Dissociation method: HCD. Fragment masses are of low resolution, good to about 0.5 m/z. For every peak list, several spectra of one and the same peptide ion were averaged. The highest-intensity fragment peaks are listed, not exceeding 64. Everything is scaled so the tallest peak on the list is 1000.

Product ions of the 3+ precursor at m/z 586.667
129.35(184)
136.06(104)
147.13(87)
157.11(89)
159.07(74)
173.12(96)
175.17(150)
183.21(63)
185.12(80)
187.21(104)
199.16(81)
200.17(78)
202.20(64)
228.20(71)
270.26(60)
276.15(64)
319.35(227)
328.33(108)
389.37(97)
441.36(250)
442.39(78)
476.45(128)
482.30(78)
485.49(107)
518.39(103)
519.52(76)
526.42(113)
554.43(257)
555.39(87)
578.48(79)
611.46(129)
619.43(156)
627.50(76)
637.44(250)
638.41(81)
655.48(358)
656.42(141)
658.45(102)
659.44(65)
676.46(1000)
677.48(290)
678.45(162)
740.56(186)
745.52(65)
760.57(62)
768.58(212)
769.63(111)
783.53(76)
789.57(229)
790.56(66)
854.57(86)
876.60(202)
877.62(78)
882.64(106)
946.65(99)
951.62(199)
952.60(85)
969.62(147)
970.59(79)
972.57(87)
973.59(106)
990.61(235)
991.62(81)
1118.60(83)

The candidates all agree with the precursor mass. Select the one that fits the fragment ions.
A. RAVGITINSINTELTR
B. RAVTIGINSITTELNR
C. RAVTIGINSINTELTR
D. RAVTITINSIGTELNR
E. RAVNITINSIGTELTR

The answer is E.

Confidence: very strong, 99%
Peak identities: y1 at 175.17; b2 at 228.20; y2 at 276.15; b6^2 at 328.33; y3 at 389.37; b4 at 441.36; b4 M+1 at 442.39; b9-18^2 at 476.45; b9^2 at 485.49; y4 at 518.39; a5 at 526.42; b5 at 554.43; b5 M+1 at 555.39; y5 at 619.43; a6 at 627.50; b6-18 at 637.44; b6 at 655.48; b6 M+1 at 656.42; y6-18 at 658.45; y6 at 676.46; y6 M+1 at 677.48; a7 at 740.56; b7 at 768.58; b7 M+1 at 769.63; b15-18^2 at 783.53; y7 at 789.57; y7 M+1 at 790.56; y8 at 876.60; y8 M+1 at 877.62; b8 at 882.64; b9-18 at 951.62; b9-18 M+1 at 952.60; b9 at 969.62; b9 M+1 at 970.59; y9-18 at 972.57; y9-17 at 973.59; y9 at 990.61; y9 M+1 at 991.62